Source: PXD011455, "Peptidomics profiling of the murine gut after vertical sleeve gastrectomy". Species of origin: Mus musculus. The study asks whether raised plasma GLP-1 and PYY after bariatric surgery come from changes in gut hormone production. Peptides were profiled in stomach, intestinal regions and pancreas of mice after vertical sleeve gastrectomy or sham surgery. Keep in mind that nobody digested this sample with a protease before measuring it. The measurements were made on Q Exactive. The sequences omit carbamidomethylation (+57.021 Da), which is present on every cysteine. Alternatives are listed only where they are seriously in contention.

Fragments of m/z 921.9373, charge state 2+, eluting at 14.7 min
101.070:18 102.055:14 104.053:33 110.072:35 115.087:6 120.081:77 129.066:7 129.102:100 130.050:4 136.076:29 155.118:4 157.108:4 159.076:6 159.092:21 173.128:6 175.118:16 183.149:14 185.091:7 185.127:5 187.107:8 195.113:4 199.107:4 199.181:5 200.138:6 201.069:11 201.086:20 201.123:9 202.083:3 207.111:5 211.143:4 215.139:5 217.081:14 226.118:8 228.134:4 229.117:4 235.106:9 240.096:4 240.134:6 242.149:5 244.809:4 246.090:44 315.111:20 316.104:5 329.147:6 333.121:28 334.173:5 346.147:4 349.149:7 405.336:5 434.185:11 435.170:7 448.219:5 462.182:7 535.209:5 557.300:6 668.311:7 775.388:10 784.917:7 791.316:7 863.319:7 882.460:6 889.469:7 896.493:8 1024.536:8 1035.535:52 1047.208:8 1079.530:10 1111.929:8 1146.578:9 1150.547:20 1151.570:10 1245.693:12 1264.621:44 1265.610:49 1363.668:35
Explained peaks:
immonium E 102.06
immonium M 104.05
immonium F 120.08
y2-H2O 201.09
b2 246.09
b3-H2O 315.11
b3 333.12
internal SFV 334.17
internal NSF 349.15
internal NSFV 448.22
b4-H2O 462.18
b11-H2O(2+) 668.31
y7 775.39
b7-NH3 791.32
y9 1035.54
y10 1150.55
y11 1264.62
y12 1363.67
ID: MNSFVNDIFERIASEA, 0.90
PTMs: none | Formula: C80H123N21O27S | Theoretical neutral mass: 1841.8618 Da | Share of listed intensity explained: 42% | Bonds covered: 7 of 15 | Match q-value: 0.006 | Observed mass: 1841.860 Da | Residues whose order the peaks leave open: M1-N2, I8-F9, E10-A16